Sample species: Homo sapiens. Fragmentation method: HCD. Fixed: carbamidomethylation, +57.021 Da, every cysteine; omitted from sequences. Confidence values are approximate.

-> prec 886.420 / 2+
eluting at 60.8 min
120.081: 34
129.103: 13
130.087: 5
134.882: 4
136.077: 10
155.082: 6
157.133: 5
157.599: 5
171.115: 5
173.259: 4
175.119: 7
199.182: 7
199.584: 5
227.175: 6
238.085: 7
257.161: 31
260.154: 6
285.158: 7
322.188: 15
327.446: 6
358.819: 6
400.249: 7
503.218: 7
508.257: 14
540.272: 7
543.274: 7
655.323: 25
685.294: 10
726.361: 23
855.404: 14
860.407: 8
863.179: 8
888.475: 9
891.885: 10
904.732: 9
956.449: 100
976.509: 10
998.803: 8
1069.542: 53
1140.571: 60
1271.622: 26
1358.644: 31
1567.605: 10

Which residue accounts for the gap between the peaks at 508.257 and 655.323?
A gap of 147.066 fits phenylalanine (F), residue mass 147.068.

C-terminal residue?
Arginine, symbol R.

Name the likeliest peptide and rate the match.
GGGIESMAITEAFGEFR [99%]

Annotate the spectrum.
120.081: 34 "imm(F)"
129.103: 13 "?"
130.087: 5 "?"
134.882: 4 "?"
136.077: 10 "?"
155.082: 6 "?"
157.133: 5 "?"
157.599: 5 "?"
171.115: 5 "int. GI"
173.259: 4 "?"
175.119: 7 "y1"
199.182: 7 "?"
199.584: 5 "?"
227.175: 6 "?"
238.085: 7 "?"
257.161: 31 "a4"
260.154: 6 "?"
285.158: 7 "b4"
322.188: 15 "y2"
327.446: 6 "?"
358.819: 6 "?"
400.249: 7 "?"
503.218: 7 "?"
508.257: 14 "y4"
540.272: 7 "?"
543.274: 7 "?"
655.323: 25 "y5"
685.294: 10 "b8-H2O"
726.361: 23 "y6"
855.404: 14 "y7"
860.407: 8 "?"
863.179: 8 "?"
888.475: 9 "?"
891.885: 10 "?"
904.732: 9 "?"
956.449: 100 "y8"
976.509: 10 "?"
998.803: 8 "?"
1069.542: 53 "y9"
1140.571: 60 "y10"
1271.622: 26 "y11"
1358.644: 31 "y12"
1567.605: 10 "?"

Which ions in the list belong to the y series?
y1, y2, y4, y5, y6, y7, y8, y9, y10, y11 and y12.